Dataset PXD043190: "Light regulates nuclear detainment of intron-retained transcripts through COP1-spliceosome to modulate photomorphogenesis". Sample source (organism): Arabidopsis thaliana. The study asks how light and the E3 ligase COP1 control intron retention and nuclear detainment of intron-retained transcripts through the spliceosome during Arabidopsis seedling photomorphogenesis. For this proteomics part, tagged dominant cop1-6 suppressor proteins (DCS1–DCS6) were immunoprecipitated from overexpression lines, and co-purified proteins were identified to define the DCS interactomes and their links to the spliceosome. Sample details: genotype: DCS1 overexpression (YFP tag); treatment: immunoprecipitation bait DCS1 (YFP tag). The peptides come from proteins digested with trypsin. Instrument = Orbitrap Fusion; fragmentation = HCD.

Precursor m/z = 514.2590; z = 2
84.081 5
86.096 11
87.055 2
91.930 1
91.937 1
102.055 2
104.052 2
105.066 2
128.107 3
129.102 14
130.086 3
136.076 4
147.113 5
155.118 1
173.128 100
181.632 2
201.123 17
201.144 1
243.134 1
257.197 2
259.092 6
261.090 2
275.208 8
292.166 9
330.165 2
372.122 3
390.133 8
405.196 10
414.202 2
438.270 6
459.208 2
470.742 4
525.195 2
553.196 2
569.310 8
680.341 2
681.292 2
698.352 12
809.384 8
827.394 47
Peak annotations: imm K-NH3 (84.081); imm L/I (86.096); imm E (102.055); imm M (104.052); y1-H2O (129.102); y1-NH3 (130.086); imm Y (136.076); y1 (147.113); a2 (173.128); b2 (201.123); internal IE (243.134); y2-H2O (257.197); internal EE (259.092); internal EM (261.090); y2 (275.208); internal YK (292.166); b3 (330.165); internal EEM-H2O (372.122); internal EEM (390.133); y6-H2O 2+ (405.196); y6 2+ (414.202); y3 (438.270); b4 (459.208); y7 2+ (470.742); internal EEMY (553.196); y4 (569.310); y5-H2O (680.341); y5 (698.352); y6-H2O (809.384); y6 (827.394)
Putative peptide: SIEEMYKK - 99%
Formula: C45H74N10O15S | Calculated mass: 1026.5056 Da | Mass error: -2.1 ppm | Matched intensity: 95% | Observed mass: 1026.503 Da | Order not shown by the fragments: none